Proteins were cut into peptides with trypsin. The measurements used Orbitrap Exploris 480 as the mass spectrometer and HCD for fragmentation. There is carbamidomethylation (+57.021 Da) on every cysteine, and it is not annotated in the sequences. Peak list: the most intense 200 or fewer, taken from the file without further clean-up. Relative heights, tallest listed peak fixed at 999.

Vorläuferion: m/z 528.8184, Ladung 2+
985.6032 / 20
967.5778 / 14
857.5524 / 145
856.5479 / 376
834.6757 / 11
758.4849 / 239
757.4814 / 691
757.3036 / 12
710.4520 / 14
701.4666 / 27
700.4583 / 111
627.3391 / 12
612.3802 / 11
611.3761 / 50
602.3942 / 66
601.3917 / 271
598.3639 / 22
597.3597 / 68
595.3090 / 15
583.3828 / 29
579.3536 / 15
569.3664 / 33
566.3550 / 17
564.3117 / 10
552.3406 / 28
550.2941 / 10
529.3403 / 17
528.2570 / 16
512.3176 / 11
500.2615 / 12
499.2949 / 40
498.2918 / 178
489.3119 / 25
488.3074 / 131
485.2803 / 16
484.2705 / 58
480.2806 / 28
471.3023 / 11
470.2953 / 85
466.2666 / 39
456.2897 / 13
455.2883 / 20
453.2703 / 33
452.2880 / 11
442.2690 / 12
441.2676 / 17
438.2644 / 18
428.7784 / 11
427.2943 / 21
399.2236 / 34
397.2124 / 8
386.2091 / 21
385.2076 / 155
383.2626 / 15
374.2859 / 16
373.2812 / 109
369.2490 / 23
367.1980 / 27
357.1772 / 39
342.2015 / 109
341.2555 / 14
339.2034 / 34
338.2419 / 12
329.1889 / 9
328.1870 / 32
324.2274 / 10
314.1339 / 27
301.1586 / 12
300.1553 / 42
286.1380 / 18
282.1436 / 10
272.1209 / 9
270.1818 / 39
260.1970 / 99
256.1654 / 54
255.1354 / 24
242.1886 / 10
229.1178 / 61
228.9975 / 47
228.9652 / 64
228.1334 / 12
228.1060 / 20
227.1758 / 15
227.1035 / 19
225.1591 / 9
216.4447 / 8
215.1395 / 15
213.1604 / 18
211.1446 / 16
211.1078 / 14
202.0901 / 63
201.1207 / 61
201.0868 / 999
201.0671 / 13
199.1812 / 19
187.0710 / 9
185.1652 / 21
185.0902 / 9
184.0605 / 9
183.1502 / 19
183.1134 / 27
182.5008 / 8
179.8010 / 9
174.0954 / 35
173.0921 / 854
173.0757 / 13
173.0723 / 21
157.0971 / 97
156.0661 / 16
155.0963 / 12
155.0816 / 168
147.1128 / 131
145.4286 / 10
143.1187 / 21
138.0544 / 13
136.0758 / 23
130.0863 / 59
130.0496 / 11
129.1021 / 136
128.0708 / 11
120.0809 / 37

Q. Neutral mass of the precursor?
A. 1055.622 Da, calculated as (m/z − 1.00728) × 2.

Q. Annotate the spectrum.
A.
- 129.1021: y1-H2O
- 130.0863: y1-NH3
- 147.1128: y1
- 157.0971: int VG
- 173.0921: a2
- 174.0954: a2 isotope
- 185.1652: int VL-CO
- 199.1812: int LI-CO
- 201.0868: b2
- 202.0901: b2 isotope
- 211.1078: int EV-H2O
- 213.1604: int VL
- 227.1758: int LI
- 229.1178: int EV
- 242.1886: y2-H2O
- 256.1654: int VGV
- 260.1970: y2
- 270.1818: int GVL
- 282.1436: b3-H2O
- 286.1380: int EVG
- 300.1553: b3
- 301.1586: b3 isotope
- 328.1870: int VLD
- 329.1889: int VLD isotope
- 342.2015: int LDL
- 357.1772: b4
- 369.2490: int VGVL
- 373.2812: y3
- 374.2859: y3 isotope
- 385.2076: int EVGV
- 386.2091: int EVGV isotope
- 428.7784: y8++
- 441.2676: int VLDL
- 455.2883: int LDLI
- 456.2897: int LDLI isotope
- 470.2953: y4-H2O
- 471.3023: y4-H2O isotope
- 488.3074: y4
- 489.3119: y4 isotope
- 583.3828: y5-H2O
- 601.3917: y5
- 602.3942: y5 isotope
- 700.4583: y6
- 701.4666: y6 isotope
- 757.4814: y7
- 758.4849: y7 isotope
- 856.5479: y8
- 857.5524: y8 isotope
- 967.5778: y9-H2O

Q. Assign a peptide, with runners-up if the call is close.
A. AEVGVLDLIK - firm

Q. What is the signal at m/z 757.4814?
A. The peak at m/z 757.4814 belongs to y7, i.e. the last 7 residues (GVLDLIK), charge 1+.

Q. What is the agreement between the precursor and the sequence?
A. By calculation the m/z is 528.8186, which means an error of -0.4 ppm.

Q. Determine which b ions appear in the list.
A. b2, b3 and b4.

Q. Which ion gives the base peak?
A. The ion b2 gives the peak at m/z 201.0868; it corresponds to the first 2 residues (AE), charge 1+.